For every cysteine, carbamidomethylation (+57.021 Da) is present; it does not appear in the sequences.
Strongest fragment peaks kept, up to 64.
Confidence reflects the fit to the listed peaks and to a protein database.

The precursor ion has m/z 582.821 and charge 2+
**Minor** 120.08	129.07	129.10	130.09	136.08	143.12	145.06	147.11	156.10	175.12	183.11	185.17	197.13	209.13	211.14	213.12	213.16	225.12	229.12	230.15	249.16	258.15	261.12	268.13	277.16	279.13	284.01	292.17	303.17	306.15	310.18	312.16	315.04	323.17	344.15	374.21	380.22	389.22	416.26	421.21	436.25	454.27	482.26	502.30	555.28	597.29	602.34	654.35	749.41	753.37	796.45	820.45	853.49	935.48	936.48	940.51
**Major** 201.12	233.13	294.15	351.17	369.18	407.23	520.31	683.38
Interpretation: (pyro)-QISGLYLPYK
Match probability: 99%
Other candidates: none in contention
Modifications: cyclisation to pyroglutamate on the N-terminus | Matched intensity: 82% | Backbone bonds with an ion: 8 of 9 | Order taken from the database: Q1-I2
Fragment annotation: 147.11 y1, 310.18 y2, 407.23 y3, 520.31 y4, 683.38 y5, 853.49 y7, 940.51 y8, 225.12 b2, 312.16 b3, 369.18 b4, 482.26 b5, 129.10 y1-H2O, 130.09 y1-NH3, 292.17 y2-H2O, 389.22 y3-H2O, 502.30 y4-H2O, 294.15 b3-H2O, 351.17 b4-H2O, 197.13 a2, 454.27 a5, 145.06 SG internal, 183.11 IS-H2O internal, 201.12 IS internal, 211.14 LP internal, 233.13 PY-CO internal, 249.16 LY-CO internal, 258.15 ISG internal, 261.12 PY internal, 277.16 LY internal, 374.21 YLP internal, 421.21 SGLY internal, 136.08 imm(Y)

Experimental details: Species sampled: Homo sapiens. Ion dissociation was performed by HCD.